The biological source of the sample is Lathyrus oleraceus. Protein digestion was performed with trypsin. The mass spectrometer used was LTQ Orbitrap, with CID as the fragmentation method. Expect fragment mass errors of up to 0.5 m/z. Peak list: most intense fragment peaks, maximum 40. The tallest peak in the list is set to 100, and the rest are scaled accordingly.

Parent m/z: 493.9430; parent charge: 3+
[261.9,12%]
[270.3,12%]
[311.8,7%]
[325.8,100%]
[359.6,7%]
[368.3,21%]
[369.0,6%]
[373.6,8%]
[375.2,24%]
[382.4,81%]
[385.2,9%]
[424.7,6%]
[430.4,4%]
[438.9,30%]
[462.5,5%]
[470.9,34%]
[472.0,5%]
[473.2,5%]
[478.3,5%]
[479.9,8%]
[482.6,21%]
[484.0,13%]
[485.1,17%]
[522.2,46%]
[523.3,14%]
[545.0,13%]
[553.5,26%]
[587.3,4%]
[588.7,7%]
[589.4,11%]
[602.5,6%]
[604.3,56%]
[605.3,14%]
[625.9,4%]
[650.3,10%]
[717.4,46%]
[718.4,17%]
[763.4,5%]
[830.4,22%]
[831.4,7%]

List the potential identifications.
RVEHQLLNDLSR (90%)

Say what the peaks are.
[(261.9, "b4 2+"), (325.8, "b5 2+"), (368.3, "b3-NH3"), (375.2, "y3"), (382.4, "b6 2+"), (385.2, "b3"), (438.9, "b7 2+"), (470.9, "y8-H2O 2+"), (479.9, "y8 2+"), (522.2, "b4"), (523.3, "b4 13C"), (553.5, "b9 2+"), (587.3, "y5-NH3"), (604.3, "y5"), (605.3, "y5 13C"), (650.3, "b5"), (717.4, "y6"), (718.4, "y6 13C"), (763.4, "b6"), (830.4, "y7"), (831.4, "y7 13C")]

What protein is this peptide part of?
Aspartate aminotransferase (KIW84_050769, A0A9D5ACJ8, Pisum sativum), residues 105 to 116.

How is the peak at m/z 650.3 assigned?
m/z 650.3 is b5: the first 5 residues (RVEHQ), charge 1+.